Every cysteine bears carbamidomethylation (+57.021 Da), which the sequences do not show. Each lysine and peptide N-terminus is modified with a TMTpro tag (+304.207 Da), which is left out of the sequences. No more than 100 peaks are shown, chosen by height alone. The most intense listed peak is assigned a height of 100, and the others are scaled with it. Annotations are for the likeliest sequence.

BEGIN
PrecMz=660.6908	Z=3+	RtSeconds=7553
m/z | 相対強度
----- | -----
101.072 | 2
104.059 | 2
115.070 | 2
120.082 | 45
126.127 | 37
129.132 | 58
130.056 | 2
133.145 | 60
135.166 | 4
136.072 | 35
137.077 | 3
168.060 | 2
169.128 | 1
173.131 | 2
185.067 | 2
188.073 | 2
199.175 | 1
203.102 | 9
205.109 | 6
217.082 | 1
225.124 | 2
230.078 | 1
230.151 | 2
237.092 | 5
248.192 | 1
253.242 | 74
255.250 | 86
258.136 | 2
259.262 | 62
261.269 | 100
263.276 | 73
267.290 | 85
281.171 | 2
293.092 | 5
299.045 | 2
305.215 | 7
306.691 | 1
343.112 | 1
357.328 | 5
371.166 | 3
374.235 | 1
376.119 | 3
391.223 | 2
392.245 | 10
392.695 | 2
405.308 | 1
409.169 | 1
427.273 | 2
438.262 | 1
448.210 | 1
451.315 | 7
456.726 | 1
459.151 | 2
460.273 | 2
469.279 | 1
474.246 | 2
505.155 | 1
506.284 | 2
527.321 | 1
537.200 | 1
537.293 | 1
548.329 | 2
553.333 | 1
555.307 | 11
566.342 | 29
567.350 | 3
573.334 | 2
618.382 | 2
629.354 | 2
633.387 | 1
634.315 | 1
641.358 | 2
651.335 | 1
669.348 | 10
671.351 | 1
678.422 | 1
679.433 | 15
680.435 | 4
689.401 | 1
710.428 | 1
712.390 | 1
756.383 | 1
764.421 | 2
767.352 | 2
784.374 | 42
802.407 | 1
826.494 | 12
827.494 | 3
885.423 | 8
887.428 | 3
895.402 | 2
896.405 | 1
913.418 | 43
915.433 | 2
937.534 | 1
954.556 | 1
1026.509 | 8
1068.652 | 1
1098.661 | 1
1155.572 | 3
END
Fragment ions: 451.32 (y1), 566.34 (y2), 679.43 (y3), 826.49 (y4), 954.56 (y5), 392.25 (b1), 555.31 (b2), 669.35 (b3), 784.37 (b4), 913.42 (b5), 1026.51 (b6), 548.33 (y2-H2O), 937.53 (y5-NH3), 537.29 (b2-H2O), 651.34 (b3-H2O), 767.35 (b4-NH3), 895.40 (b5-H2O), 641.36 (a3), 756.38 (a4), 885.42 (a5), 101.07 (immonium Q), 120.08 (immonium F), 305.22 (intact tag), 126.13 (tag reporter), 129.13 (tag reporter), 133.15 (tag reporter), 567.35 (y2 isotope), 680.44 (y3 isotope), 827.49 (y4 isotope), 896.41 (b5-H2O isotope)
Top hit: SYNDELQFLDK - firm
Modified residues: only the fixed ones; Precursor error: +0.4 ppm; Backbone bonds with an ion: 10 of 10; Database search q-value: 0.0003; Protein match: RNA-splicing ligase RtcB homolog (Rtcb, A0A061IPK2); Position in protein: 4-14; Protein's organism: Cricetulus griseus

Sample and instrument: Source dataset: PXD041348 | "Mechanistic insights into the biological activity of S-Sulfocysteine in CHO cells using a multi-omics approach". The specimen is from Cricetulus griseus. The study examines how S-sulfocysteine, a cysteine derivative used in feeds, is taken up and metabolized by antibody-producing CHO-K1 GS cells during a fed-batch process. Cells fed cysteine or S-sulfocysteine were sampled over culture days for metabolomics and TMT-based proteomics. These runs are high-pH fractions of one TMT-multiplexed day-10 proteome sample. Sample conditions: run type: fraction series; strain: CHO-K1 GS; material: cells; extract: tryptic peptides, high pH reversed-phase fraction; fraction: fraction 2. The enzyme used for digestion was trypsin. Mass spectrometer: timsTOF Pro.